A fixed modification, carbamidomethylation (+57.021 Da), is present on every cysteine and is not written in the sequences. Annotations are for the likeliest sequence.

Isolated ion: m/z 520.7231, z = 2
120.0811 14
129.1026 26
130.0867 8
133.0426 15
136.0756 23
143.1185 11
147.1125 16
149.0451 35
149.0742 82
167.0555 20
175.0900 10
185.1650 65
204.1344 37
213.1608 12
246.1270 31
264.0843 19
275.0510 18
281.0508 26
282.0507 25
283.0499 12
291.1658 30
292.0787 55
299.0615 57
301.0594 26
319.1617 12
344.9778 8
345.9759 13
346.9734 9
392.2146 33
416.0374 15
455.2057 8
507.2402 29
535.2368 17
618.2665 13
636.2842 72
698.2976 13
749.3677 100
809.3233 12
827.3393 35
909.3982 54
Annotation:
y1-H2O	129.1026
y1-NH3	130.0867
C(cam) immonium	133.0426
y1	147.1125
y2	204.1344
a2	264.0843
y3	291.1658
b2	292.0787
y4	392.2146
y8++	455.2057
y5	507.2402
y6	636.2842
y7	749.3677
y8	909.3982
Proposed sequence: MCIEDTSGK
Match confidence: very strong, 99%
Alternatives: nothing close
Modified residues: only the fixed ones
Formula: C40H69N11O17S2
Bond coverage: 8 of 8
Species: Homo sapiens
Neutral mass: 1039.432 Da
Termini: one end was not made by the enzyme
Stretches of unproven order: none

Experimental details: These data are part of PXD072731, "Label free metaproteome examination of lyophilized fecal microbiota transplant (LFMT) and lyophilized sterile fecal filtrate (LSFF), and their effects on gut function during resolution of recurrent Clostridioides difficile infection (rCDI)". Sample organism: Homo sapiens. Products resuspended in water, centrifuged into soluble and insoluble fractions; SDS boiling, bead-beating, FASP trypsin/LysC digestion, C18 cleanup; label-free DDA on Vanquish Neo nanoLC with EASY-Spray C18 column and Orbitrap Exploris 480. Cleavage enzyme: trypsin. Recorded with HCD fragmentation (instrument: Orbitrap Exploris 480).